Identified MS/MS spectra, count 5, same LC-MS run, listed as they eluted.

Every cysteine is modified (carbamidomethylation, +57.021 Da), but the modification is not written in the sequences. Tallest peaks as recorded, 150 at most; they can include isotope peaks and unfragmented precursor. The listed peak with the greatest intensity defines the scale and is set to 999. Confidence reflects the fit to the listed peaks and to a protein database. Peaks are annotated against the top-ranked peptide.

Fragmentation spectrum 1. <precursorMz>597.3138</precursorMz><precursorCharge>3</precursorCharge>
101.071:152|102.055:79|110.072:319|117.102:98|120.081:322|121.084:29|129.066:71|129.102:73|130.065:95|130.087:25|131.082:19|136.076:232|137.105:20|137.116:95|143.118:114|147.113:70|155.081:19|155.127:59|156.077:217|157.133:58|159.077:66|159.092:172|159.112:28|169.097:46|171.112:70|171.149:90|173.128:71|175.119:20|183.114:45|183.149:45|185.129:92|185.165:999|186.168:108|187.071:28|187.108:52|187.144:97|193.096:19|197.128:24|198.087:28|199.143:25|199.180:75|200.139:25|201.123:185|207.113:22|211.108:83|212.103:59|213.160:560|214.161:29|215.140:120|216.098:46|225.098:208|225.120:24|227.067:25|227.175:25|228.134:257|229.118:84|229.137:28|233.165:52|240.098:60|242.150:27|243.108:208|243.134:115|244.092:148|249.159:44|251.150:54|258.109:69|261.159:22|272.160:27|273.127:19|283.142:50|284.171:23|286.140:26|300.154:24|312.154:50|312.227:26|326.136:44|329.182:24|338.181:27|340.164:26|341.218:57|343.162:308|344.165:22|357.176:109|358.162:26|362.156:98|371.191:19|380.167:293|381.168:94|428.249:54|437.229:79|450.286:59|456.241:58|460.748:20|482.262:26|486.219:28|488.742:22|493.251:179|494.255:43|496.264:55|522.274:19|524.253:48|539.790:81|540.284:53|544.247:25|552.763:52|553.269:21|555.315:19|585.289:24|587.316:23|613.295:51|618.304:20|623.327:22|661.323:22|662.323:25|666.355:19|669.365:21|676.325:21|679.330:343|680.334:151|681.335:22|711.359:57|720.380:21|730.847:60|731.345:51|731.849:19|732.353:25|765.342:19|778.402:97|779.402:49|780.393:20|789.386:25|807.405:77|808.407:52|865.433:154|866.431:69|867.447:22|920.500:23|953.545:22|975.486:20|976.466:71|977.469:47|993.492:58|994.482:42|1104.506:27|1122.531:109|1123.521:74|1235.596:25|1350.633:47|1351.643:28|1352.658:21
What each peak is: 156.077 y1 +H; 243.108 y2 +S; 380.167 y3 +H; 493.251 y4 +I; 679.330 y5 +W; 340.164 y5(2+); 778.402 y6 +V; 865.433 y7 +S; 993.492 y8 +Q; 1122.531 y9 +E; 618.304 y10(2+) +I; 1350.633 y11 +D; 789.386 y13(2+) +VQ; 213.160 b2 +LV; 312.227 b3 +V; 555.315 b5 +QD; 225.098 y2-18; 362.156 y3-18; 661.323 y5-18; 975.486 y8-18; 976.466 y8-17; 488.742 y8-17(2+); 1104.506 y9-18; 552.763 y9-18(2+); 730.847 y12-18(2+); 780.393 y13-18(2+); 185.165 a2; 159.112 SV-28 internal; 169.097 SV-18 internal; 171.149 VV-28 internal; 187.108 SV internal; 198.087 QS-18 internal; 199.143 VV internal; 200.139 VQ-28 internal; 201.123 DI-28 internal; 215.140 IE-28 internal; 216.098 QS internal; 228.134 VQ internal; 229.118 DI internal; 240.098 EQ-18 internal; 243.134 IE internal; 244.092 QD internal; 251.150 IH internal; 258.109 EQ internal; 338.181 IHS internal; 343.162 VQD internal; 357.176 QDI internal; 358.162 DIE internal; 371.191 IEQ internal; 437.229 WIH internal; 456.241 VQDI internal; 486.219 QDIE internal; 101.071 Q immonium; 102.055 E immonium; 110.072 H immonium; 159.092 W immonium; 186.168 a2 M+1; 214.161 b2 M+1; 229.137 VQ internal M+1; 344.165 VQD internal M+1; 381.168 y3 M+1; 494.255 y4 M+1; 553.269 y9-18(2+) M+1; 680.334 y5 M+1; 681.335 y5 M+2; 731.345 y12-18(2+) M+1; 731.849 y12-18(2+) M+2; 732.353 y12-18(2+) M+3; 779.402 y6 M+1; 866.431 y7 M+1; 977.469 y8-17 M+1; 1351.643 y11 M+1
Match: LVVQDIEQSVWIHSH
Match probability: 0.99
Source protein: TPR and ankyrin repeat-containing protein 1 (TRANK1, O15050); Residues whose order the peaks leave open: L1-V2

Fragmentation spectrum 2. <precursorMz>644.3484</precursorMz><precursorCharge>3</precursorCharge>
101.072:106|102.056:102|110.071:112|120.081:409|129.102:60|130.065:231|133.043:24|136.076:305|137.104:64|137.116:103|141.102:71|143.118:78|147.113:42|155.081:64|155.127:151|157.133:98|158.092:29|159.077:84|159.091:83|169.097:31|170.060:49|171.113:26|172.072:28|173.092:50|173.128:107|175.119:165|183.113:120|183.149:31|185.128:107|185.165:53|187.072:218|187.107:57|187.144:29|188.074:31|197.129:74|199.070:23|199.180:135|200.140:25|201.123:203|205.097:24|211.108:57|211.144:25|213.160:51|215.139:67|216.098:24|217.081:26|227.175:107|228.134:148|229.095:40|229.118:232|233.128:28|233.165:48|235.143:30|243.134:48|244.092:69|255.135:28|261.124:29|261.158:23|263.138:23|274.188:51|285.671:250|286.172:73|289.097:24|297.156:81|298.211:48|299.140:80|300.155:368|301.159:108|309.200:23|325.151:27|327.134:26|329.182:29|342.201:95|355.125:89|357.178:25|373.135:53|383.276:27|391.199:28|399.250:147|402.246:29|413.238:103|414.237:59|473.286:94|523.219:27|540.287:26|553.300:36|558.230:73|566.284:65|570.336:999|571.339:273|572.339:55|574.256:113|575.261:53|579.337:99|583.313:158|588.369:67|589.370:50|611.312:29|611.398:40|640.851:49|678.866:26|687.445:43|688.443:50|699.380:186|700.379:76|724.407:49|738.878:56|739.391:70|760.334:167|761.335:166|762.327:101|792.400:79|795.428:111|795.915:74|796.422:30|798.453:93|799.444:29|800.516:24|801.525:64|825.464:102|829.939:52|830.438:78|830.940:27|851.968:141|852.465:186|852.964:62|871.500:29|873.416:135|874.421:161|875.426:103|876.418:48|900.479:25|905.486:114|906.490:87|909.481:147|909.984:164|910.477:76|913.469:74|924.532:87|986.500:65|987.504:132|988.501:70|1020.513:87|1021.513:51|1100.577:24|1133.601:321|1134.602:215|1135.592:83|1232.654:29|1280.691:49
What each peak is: 175.119 y1 +R; 274.188 y2 +V; 402.246 y3 +Q; 473.286 y4 +A; 570.336 y5 +P; 285.671 y5(2+); 699.380 y6 +E; 798.453 y7 +V; 913.469 y8 +D; 738.878 y12(2+); 795.428 y13(2+) +L; 851.968 y14(2+) +I; 909.481 y15(2+) +D; 229.118 b2 +ID; 342.201 b3 +I; 611.398 b5 +LR; 871.500 b7 +PY; 1133.601 b9 +FD; 1232.654 b10 +V; 158.092 y1-17; 553.300 y5-17; 900.479 y15-18(2+); 211.108 b2-18; 201.123 a2; 297.156 PAQ internal; 383.276 ILR internal; 523.219 PYFD internal; 101.072 Q immonium; 102.056 E immonium; 120.081 F immonium; 136.076 Y immonium; 286.172 y5(2+) M+1; 571.339 y5 M+1; 572.339 y5 M+2; 700.379 y6 M+1; 852.465 y14(2+) M+1; 852.964 y14(2+) M+2; 909.984 y15(2+) M+1; 1134.602 b9 M+1
Match: IDILRPYFDVEPAQVR
Match probability: 0.90
Source protein: Protein YIPF3 (YIPF3, Q9GZM5); Residues whose order the peaks leave open: P6-Y7

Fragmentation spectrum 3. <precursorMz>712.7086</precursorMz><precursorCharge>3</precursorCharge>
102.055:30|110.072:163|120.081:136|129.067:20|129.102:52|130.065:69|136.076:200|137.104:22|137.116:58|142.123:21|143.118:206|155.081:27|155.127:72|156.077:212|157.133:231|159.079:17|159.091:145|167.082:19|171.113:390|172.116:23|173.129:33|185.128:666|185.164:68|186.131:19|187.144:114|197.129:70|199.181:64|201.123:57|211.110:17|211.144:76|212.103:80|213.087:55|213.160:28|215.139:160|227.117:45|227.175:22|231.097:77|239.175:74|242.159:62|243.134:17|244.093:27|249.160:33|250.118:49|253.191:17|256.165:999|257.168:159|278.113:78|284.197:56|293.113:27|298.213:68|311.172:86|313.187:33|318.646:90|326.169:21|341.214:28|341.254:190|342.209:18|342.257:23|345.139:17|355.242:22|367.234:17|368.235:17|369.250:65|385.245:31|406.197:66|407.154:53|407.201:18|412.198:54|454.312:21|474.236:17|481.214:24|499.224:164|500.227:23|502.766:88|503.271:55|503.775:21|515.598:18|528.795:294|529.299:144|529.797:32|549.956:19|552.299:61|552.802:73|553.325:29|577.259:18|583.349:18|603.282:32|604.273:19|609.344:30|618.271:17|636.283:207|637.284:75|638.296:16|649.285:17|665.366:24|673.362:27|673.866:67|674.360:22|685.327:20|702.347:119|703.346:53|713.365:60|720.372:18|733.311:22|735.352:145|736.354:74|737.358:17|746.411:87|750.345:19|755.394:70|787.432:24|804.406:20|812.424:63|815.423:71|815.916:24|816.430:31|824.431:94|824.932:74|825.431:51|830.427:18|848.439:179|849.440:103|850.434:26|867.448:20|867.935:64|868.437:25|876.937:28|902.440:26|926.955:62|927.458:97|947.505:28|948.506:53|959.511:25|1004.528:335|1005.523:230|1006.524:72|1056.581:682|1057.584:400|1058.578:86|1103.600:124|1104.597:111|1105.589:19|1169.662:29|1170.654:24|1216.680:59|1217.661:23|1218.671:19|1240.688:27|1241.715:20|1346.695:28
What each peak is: 156.077 y1 +H; 227.117 y2 +A; 412.198 y4 +GQ; 499.224 y5 +S; 250.118 y5(2+); 636.283 y6 +H; 318.646 y6(2+); 735.352 y7 +V; 848.439 y8 +I; 947.505 y9 +V; 1004.528 y10 +G; 502.766 y10(2+); 1103.600 y11 +V; 552.299 y11(2+); 1216.680 y12 +L; 673.362 y13(2+) +E; 926.955 y17(2+); 171.113 b2 +VA; 284.197 b3 +L; 385.245 b4 +T; 481.214 y5-18; 618.271 y6-18; 830.427 y8-18; 867.935 y16-17(2+); 367.234 b4-18; 143.118 a2; 256.165 VGV internal; 345.139 TEN internal; 369.250 LVGV internal; 406.197 YEL internal; 407.154 ENY internal; 102.055 E immonium; 110.072 H immonium; 136.076 Y immonium; 172.116 b2 M+1; 257.168 VGV internal M+1; 407.201 YEL internal M+1; 500.227 y5 M+1; 503.271 y10(2+) M+1; 503.775 y10(2+) M+2; 552.802 y11(2+) M+1; 637.284 y6 M+1; 736.354 y7 M+1; 737.358 y7 M+2; 849.440 y8 M+1; 868.437 y16-17(2+) M+1; 927.458 y17(2+) M+1; 1005.523 y10 M+1; 1006.524 y10 M+2; 1104.597 y11 M+1
Match: VALTENYELVGVIVHSGQAH
Match probability: 0.99
Source protein: Ubiquitin carboxyl-terminal hydrolase 24 (USP24, Q9UPU5); Residues whose order the peaks leave open: V1-A2, E5-Y7, G17-Q18

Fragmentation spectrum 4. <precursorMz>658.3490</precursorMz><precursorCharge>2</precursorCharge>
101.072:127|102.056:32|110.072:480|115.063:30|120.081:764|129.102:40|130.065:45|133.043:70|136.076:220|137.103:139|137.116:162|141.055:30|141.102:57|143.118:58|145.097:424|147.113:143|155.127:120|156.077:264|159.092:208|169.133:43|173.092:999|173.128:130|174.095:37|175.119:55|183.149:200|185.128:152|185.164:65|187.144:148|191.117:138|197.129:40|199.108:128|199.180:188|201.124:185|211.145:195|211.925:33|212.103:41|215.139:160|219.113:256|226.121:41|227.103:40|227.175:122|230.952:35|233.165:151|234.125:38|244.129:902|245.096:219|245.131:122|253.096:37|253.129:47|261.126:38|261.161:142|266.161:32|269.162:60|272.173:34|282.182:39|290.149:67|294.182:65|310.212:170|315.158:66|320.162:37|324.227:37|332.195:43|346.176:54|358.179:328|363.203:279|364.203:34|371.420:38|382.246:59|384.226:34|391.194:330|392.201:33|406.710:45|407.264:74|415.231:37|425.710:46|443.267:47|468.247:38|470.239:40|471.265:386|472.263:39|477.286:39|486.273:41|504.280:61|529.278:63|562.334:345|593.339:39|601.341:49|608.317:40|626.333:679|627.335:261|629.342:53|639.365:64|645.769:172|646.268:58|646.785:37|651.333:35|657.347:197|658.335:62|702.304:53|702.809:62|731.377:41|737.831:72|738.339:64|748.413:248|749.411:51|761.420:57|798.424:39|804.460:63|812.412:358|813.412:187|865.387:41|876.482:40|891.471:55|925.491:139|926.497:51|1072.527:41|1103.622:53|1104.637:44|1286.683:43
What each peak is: 156.077 y1 +H; 269.162 y2 +I; 382.246 y3 +L; 529.278 y4 +M(ox); 626.333 y5 +P; 812.412 y6 +W; 406.710 y6(2+); 925.491 y7 +I; 173.092 b2 +TA; 244.129 b3 +A; 391.194 b4 +F; 504.280 b5 +I; 562.334 y5-64; 748.413 y6-64; 226.121 b3-18; 486.273 b5-18; 145.097 a2; 363.203 a4; 191.117 AF-28 internal; 199.180 LI-28 internal; 219.113 AF internal; 227.175 LI internal; 233.165 FI-28 internal; 245.096 PM(ox) internal; 261.126 M(ox)L internal; 261.161 FI internal; 290.149 AAF internal; 332.195 AFI internal; 358.179 PM(ox)L internal; 471.265 PM(ox)LI internal; 110.072 H immonium; 120.081 F immonium; 159.092 W immonium; 174.095 b2 M+1; 245.131 b3 M+1; 364.203 a4 M+1; 392.201 b4 M+1; 627.335 y5 M+1; 749.411 y6-64 M+1; 813.412 y6 M+1; 926.497 y7 M+1
Match: TAAFIWPM(ox)LIH
Match probability: 0.99
Source protein: ATP-dependent RNA helicase DDX42 (DDX42, Q86XP3); Residues whose order the peaks leave open: T1-A2

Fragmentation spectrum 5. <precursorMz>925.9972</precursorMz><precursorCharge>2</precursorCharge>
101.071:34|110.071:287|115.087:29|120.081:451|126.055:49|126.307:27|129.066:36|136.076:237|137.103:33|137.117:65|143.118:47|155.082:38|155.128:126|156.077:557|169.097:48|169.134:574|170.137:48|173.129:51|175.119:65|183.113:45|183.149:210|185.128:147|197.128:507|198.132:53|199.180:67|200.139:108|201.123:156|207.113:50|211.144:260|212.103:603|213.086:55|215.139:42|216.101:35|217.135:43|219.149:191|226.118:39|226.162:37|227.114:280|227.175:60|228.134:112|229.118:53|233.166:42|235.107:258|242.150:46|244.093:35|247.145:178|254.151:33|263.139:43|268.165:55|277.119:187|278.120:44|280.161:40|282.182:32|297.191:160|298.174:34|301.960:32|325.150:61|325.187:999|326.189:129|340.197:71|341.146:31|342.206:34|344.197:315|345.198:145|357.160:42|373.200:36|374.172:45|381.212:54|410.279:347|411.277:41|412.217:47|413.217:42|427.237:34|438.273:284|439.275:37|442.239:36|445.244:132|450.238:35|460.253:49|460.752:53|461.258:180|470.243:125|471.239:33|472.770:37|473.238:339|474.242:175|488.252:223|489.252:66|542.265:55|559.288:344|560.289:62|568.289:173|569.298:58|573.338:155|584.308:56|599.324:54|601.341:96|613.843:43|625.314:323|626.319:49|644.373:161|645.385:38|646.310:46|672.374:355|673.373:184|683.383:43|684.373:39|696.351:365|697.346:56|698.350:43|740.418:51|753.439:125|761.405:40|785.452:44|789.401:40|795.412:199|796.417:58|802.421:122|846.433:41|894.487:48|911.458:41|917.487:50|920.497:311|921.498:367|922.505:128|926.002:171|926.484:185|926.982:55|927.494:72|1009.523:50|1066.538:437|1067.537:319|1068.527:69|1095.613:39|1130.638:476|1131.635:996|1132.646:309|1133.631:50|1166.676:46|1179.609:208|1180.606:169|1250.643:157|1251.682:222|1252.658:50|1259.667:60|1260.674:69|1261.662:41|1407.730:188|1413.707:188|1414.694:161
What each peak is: 156.077 y1 +H; 227.114 y2 +A; 340.197 y3 +L; 471.239 y4 +M; 568.289 y5 +P; 625.314 y6 +G; 696.351 y7 +A; 795.412 y8 +V; 894.487 y9 +V; 1009.523 y10 +D; 1066.538 y11 +G; 1179.609 y12 +I; 1250.643 y13 +A; 1413.707 y14 +Y; 211.144 b2 +IP; 325.187 b3 +N; 438.273 b4 +I; 601.341 b5 +Y; 672.374 b6 +A; 785.452 b7 +I; 584.308 b5-17; 183.149 a2; 297.191 a3; 410.279 a4; 573.338 a5; 644.373 a6; 917.487 precursor-17(2+); 926.002 precursor(2+); 226.118 AGP internal; 228.134 VAG internal; 242.150 AIG internal; 357.160 AGPM internal; 488.252 PNIY internal; 559.288 PNIYA internal; 110.071 H immonium; 136.076 Y immonium; 326.189 b3 M+1; 439.275 b4 M+1; 489.252 PNIY internal M+1; 560.289 PNIYA internal M+1; 626.319 y6 M+1; 673.373 b6 M+1; 796.417 y8 M+1; 1067.537 y11 M+1; 1180.606 y12 M+1
Match: IPNIYAIGDVVAGPMLAH
Match probability: 0.99
Source protein: Dihydrolipoyl dehydrogenase, mitochondrial (DLD, P09622); Residues whose order the peaks leave open: I1-P2

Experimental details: Material from Homo sapiens was analysed. Sample conditions: material: formalin-fixed paraffin-embedded tumor tissue; clinical group: diffuse large B-cell lymphoma; mixed: patient tumor and super-SILAC cell line standard; extract: tryptic peptides, strong anion exchange fractionation. Fragmentation by HCD.